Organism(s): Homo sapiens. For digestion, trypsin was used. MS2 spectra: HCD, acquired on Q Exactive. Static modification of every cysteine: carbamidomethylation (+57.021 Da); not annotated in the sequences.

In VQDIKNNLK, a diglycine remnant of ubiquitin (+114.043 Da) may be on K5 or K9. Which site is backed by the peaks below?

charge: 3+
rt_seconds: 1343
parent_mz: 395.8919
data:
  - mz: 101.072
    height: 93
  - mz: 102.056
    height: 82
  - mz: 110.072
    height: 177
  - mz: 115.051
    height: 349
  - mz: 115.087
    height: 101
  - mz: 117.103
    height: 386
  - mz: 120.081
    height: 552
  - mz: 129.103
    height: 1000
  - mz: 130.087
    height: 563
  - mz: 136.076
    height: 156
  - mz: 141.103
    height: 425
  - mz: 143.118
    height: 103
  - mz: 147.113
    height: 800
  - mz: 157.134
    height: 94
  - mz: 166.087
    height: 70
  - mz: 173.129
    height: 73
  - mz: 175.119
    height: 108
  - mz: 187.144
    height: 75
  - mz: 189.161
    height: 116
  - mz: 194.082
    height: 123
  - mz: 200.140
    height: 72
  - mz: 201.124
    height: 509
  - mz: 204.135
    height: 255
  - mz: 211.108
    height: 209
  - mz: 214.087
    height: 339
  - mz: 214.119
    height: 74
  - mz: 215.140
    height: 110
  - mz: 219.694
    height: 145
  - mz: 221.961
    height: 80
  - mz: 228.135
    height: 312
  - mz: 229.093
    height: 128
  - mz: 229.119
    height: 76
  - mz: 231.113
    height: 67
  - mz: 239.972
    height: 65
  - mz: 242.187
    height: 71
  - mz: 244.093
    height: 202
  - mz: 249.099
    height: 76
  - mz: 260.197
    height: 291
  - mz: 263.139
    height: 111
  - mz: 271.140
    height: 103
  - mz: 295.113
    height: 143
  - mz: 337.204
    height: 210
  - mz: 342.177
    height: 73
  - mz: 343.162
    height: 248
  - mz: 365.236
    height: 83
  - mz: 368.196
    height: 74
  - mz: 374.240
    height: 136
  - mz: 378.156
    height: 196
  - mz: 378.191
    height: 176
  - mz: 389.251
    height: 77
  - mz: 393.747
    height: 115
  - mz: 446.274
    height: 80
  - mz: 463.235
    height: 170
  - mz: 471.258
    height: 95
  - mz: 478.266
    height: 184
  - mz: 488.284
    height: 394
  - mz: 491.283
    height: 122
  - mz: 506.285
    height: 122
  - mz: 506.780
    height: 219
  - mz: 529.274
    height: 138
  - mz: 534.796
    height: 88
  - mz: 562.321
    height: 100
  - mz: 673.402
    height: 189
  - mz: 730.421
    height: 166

Position of the modification: K5. Written out: VQDIK[GG]NNLK. A modification at K5 accounts for y(1) at 147.113 and y(2) at 260.197, whereas one at K9 does not.

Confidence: 0.99
Fragment assignments:
ion	m/z
y(1)-H2O	129.10
y(1)	147.11
y(1)-NH3	130.09
y(4)	488.28
b(2)	228.14
y(2)	260.20
b(3)	343.16
b(2)-NH3	211.11
y(5)	730.42
y(3)	374.24
y(4)-NH3	471.26
Imm-Q	101.07
y(8)-H2O²⁺	534.80
int NNL	342.18
a(2)	200.14
y(2)-H2O	242.19